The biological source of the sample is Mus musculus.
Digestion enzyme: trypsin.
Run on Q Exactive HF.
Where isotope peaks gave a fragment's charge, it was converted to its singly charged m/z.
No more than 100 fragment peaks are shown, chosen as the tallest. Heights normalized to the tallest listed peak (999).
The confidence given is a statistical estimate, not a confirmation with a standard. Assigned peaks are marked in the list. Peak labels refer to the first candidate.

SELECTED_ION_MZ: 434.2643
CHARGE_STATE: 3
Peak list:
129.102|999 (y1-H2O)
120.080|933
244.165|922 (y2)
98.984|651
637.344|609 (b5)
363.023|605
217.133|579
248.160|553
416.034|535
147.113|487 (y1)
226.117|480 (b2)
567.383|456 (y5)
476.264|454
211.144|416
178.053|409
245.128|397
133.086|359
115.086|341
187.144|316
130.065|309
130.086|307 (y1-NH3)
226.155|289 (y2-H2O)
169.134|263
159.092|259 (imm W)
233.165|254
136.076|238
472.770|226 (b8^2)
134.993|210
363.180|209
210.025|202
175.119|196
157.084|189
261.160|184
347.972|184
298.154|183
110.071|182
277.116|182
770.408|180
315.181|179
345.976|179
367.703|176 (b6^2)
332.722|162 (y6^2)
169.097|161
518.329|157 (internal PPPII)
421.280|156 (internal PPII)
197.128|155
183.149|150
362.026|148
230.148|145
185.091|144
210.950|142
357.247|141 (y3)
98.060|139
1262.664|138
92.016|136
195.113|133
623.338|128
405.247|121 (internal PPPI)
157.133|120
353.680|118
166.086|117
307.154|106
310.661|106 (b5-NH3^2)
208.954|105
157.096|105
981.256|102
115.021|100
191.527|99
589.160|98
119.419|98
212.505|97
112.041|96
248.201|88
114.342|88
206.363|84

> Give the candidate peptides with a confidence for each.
{"PQWKPPPIIPK": "99%"}